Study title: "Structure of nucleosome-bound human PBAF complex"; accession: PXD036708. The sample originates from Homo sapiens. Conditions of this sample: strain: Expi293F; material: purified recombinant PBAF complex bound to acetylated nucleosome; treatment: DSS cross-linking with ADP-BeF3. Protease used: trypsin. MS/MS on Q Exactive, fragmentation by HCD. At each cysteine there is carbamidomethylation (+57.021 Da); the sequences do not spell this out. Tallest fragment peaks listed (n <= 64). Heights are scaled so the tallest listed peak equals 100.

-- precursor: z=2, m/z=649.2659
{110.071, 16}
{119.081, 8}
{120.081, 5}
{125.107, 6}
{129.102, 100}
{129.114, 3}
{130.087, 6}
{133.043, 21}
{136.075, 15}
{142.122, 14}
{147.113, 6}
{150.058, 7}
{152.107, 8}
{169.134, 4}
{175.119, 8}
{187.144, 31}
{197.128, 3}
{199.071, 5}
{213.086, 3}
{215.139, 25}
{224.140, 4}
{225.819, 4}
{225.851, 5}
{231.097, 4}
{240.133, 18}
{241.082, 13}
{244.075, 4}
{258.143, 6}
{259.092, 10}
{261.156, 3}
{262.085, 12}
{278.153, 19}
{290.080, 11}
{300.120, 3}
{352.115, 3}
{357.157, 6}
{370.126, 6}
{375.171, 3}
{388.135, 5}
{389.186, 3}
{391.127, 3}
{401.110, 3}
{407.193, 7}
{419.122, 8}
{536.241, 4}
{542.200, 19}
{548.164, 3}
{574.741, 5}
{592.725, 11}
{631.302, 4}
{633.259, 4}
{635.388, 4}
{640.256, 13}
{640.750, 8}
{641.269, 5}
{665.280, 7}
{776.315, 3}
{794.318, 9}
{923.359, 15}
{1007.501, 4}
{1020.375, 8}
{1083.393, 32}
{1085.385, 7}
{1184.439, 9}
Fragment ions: 133.043 -> immonium C(cam), 150.058 -> y1, 187.144 -> a2, 197.128 -> b2-H2O, 215.139 -> b2, 278.153 -> y2, 357.157 -> b3-H2O, 370.126 -> internal EEE-H2O, 375.171 -> b3, 388.135 -> internal EEE, 389.186 -> y3-H2O, 391.127 -> internal TCE, 401.110 -> internal CEE-H2O, 407.193 -> y3, 419.122 -> internal CEE, 536.241 -> y4, 542.200 -> y8^2, 548.164 -> internal CEEE, 574.741 -> b9^2, 592.725 -> y9^2, 633.259 -> b5, 640.256 -> precursor-H2O^2, 640.750 -> precursor-NH3^2, 665.280 -> y5, 776.315 -> y6-H2O, 794.318 -> y6, 923.359 -> y7, 1020.375 -> b8, 1083.393 -> y8, 1184.439 -> y9
Leading candidate: LTCEEEEEKM (secure)
Formula: C51H84N12O23S2 | Error: -3.2 ppm | Matched intensity: 48% | Bonds covered: 9 of 9 | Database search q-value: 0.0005 | From protein: SWI/SNF-related matrix-associated actin-dependent regulator of chromatin subfamily A member 4 (SMARCA4, P51532) | Position in protein: 1357-1366 | Species: Homo sapiens | Measured neutral mass: 1296.517 Da | Termini: one end was not made by the enzyme